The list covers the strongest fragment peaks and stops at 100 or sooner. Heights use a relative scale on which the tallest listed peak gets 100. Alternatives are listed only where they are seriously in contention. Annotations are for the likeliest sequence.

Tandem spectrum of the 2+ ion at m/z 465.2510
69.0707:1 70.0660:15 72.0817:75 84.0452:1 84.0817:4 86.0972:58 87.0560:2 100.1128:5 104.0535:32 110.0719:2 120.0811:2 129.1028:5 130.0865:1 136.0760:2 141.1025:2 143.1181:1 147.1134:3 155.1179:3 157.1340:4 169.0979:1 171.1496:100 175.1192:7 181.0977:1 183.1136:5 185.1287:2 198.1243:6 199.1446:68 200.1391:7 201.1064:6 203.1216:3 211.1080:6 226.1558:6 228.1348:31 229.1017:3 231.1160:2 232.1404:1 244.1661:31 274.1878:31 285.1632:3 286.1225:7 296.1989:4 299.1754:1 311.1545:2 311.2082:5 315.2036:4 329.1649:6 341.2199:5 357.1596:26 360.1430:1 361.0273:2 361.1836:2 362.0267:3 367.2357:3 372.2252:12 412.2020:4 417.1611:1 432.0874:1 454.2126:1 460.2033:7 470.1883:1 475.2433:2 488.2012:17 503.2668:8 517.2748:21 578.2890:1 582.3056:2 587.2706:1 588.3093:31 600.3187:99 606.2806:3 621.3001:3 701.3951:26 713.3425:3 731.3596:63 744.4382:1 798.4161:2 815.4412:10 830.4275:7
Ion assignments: {"147.11": "y1+ +K", "244.17": "y2+ +P", "315.20": "y3+ +A", "372.23": "y4+ +G", "503.27": "y5+ +M", "600.32": "y6+ +P", "731.36": "y7+ +M", "830.43": "y8+ +V", "199.14": "b2+ +VV", "129.10": "y1-H2O+", "130.09": "y1-NH3+", "226.16": "y2-H2O+", "171.15": "a2+", "141.10": "AP-CO internal", "169.10": "AP internal", "201.11": "MP-CO internal", "203.12": "VM-CO internal", "229.10": "MP internal", "231.12": "VM internal", "286.12": "PMG internal", "357.16": "PMGA internal", "360.14": "MPM internal", "417.16": "MPMG internal", "454.21": "PMGAP internal", "70.07": "immonium P", "72.08": "immonium V", "84.08": "immonium K-NH3", "104.05": "immonium M"}
Potential peptides:
1. VVMPMGAPK: firm, 99%
Mass error: +0.0 ppm; Neutral mass: 928.487 Da; Residues whose order the peaks leave open: none

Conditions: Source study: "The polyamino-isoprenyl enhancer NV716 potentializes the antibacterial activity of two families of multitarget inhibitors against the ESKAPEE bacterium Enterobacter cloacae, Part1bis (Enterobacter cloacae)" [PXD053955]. Sample: Enterobacter cloacae. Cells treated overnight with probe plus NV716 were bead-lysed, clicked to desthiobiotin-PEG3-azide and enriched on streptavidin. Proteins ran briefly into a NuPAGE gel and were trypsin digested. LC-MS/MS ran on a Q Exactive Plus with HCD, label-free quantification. Sample details: strain: ATCC 23355; material: cell lysate; extract: streptavidin enrichment of click-labelled proteins. Digest: trypsin. Mass spectrometer: Q Exactive Plus. Where isotope peaks gave a fragment's charge, it was converted to its singly charged m/z.